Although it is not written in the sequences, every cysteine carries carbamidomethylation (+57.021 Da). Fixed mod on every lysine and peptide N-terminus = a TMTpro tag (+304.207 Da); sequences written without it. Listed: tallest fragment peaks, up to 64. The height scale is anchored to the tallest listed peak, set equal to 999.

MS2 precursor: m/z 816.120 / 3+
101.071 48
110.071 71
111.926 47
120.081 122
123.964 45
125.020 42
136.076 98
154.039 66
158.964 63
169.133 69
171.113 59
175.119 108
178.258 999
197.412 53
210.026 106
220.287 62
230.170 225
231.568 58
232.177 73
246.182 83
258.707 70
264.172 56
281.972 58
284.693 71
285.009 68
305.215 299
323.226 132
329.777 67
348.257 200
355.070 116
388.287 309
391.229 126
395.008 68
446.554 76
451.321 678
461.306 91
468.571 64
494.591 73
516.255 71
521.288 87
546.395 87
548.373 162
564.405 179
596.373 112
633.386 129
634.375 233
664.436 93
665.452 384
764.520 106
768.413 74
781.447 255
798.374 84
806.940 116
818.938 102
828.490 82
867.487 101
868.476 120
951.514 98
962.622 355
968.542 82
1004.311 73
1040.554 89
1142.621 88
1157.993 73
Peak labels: y1 +K (451.321); y2 +I (564.405); y3 +T (665.452); y4 +V (764.520); y6 +PT (962.622); b2 +SQ[Deamidated] (521.288); b3 +I (634.375); b4 +F (781.447); b5 +S (868.476); b7 +TA (1040.554); y2-H2O (546.395); b6-H2O (951.514); imm(Q) (101.071); imm(F) (120.081); intact tag (305.215)
Ranking: {"SQ[Deamidated]IFSTASDNQPTVTIK": 0.98}
Modified residues: deamidation on Q2
Elemental formula: C95[13C]14H178N22[15N]4O36
Intensity explained: 37%
Bonds covered: 10 of 16
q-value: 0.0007
Species: Mus musculus
Order not fixed by the main ion series: S1-Q2, T6-A7, S8-Q11, P12-T13

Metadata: Taxonomy: Mus musculus. Sample details: material: heart. The proteins were cleaved with trypsin. Mass spectrometer: Orbitrap Fusion Lumos. Fragmentation method: HCD.